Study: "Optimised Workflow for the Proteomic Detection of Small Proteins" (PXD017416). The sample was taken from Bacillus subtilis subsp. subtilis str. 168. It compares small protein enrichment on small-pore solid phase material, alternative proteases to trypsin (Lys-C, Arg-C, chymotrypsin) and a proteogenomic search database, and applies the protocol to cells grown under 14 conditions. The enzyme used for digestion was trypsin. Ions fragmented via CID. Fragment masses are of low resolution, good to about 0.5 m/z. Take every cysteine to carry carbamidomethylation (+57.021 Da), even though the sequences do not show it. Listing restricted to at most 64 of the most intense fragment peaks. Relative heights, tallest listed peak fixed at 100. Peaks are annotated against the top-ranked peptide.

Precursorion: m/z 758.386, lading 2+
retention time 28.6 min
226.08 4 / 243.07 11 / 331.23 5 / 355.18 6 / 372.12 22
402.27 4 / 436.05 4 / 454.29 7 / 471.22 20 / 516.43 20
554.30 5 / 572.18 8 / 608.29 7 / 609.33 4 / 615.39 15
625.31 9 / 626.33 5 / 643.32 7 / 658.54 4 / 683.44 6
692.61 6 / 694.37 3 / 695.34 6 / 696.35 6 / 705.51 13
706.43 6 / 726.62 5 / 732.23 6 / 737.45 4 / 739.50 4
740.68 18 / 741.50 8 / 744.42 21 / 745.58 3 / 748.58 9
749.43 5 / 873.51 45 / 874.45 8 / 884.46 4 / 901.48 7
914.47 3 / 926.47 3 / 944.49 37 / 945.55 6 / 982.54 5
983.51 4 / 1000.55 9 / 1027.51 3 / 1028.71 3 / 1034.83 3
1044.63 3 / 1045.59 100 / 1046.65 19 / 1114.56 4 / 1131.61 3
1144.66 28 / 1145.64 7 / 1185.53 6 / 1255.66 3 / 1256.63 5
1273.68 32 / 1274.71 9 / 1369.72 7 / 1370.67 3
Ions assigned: y3 = 331.23; y4 = 402.27; y5 = 516.43; y6 = 615.39; y7 = 744.42; y8 = 873.51; y9 = 944.49; y10 = 1045.59; y11 = 1144.66; y12 = 1273.68; b2 = 243.07; b3 = 372.12; b4 = 471.22; b5 = 572.18; b6 = 643.32; b8 = 901.48; b9 = 1000.55; b10 = 1114.56; b11 = 1185.53; b13 = 1369.72; y9-H2O = 926.47; y10-H2O = 1027.51; y12-H2O = 1255.66; b2-NH3 = 226.08; b3-NH3 = 355.18; b4-NH3 = 454.29; b5-H2O = 554.30; b6-H2O = 625.31; b8-NH3 = 884.46; b9-H2O = 982.54; y7 13C = 745.58; y8 13C = 874.45; y9 13C = 945.55; y10 13C = 1046.65; y11 13C = 1145.64; y12 13C = 1274.71; b13 13C = 1370.67
Possible sequences: {"NQEVTAEEVNAALK": "99%"}
Mods: none; Chemical formula: C63H106N18O25; Monoisotopic mass: 1514.7577 Da; Species: Bacillus subtilis; Termini: one end was not made by the enzyme; Stretches of unproven order: N1-Q2, A12-L13